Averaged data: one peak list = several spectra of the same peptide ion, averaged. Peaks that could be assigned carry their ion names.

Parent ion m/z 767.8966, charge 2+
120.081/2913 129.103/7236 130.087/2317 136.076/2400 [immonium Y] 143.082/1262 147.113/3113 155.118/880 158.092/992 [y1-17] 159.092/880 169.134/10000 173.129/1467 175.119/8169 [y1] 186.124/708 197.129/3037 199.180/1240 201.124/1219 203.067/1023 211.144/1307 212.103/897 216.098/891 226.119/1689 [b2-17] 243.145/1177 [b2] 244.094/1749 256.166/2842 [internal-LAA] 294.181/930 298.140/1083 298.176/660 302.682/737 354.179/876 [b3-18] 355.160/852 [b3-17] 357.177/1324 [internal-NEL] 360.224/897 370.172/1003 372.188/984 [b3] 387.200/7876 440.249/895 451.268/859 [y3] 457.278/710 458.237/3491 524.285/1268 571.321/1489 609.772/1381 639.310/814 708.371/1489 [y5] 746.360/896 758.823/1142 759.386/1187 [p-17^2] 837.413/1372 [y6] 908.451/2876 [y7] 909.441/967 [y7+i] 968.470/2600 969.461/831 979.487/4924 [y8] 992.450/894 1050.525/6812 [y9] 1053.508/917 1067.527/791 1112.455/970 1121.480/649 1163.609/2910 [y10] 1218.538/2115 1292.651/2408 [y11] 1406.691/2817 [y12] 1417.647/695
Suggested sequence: KNELAAAEQEYLR - 0.99
Calculated mass: 1533.7787 Da | Residues the ladder does not order: Q9-E10, Y11-L12

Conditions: Sample: Escherichia coli. Which fragmentation method? HCD.